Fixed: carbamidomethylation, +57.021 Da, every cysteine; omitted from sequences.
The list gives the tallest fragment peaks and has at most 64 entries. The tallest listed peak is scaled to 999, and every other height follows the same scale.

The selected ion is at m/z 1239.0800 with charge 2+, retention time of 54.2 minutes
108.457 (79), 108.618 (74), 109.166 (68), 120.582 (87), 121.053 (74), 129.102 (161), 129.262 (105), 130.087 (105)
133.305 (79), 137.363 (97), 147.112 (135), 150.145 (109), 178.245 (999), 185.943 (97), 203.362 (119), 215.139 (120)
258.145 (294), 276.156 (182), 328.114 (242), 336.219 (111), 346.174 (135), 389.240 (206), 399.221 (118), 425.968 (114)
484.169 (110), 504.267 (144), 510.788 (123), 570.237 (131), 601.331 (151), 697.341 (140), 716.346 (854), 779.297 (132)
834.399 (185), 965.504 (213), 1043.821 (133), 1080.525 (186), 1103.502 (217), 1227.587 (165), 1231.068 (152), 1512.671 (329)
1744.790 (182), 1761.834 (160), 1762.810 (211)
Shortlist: {"ELEELTHIDFFCNLPDDIEK": 0.99}
Elemental formula: C110H165N25O38S; Share of listed intensity explained: 58%; Bonds covered: 10 of 19; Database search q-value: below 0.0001; Order taken from the database: E1-T6, H7-I8, C12-L14, P15-D16
Labelled peaks:
108.457 (79) [unassigned], 108.618 (74) [unassigned], 109.166 (68) [unassigned], 120.582 (87) [unassigned], 121.053 (74) [unassigned], 129.102 (161) [y1-H2O], 129.262 (105) [unassigned], 130.087 (105) [y1-NH3]
133.305 (79) [unassigned], 137.363 (97) [unassigned], 147.112 (135) [y1], 150.145 (109) [unassigned], 178.245 (999) [unassigned], 185.943 (97) [unassigned], 203.362 (119) [unassigned], 215.139 (120) [a2]
258.145 (294) [y2-H2O], 276.156 (182) [y2], 328.114 (242) [internal PDD], 336.219 (111) [unassigned], 346.174 (135) [unassigned], 389.240 (206) [y3], 399.221 (118) [unassigned], 425.968 (114) [unassigned]
484.169 (110) [unassigned], 504.267 (144) [y4], 510.788 (123) [unassigned], 570.237 (131) [internal PDDIE], 601.331 (151) [unassigned], 697.341 (140) [b6-H2O], 716.346 (854) [y6], 779.297 (132) [unassigned]
834.399 (185) [b7-H2O], 965.504 (213) [b8], 1043.821 (133) [unassigned], 1080.525 (186) [b9], 1103.502 (217) [y9], 1227.587 (165) [b10], 1231.068 (152) [unassigned], 1512.671 (329) [y12]
1744.790 (182) [b14-NH3], 1761.834 (160) [b14], 1762.810 (211) [y14]

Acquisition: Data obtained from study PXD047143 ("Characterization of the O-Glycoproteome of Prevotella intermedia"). Organism(s): Prevotella intermedia ATCC 25611 = DSM 20706. Experimental condition: strain: ATCC 25611. Digested with trypsin. Measured on Orbitrap Fusion Lumos.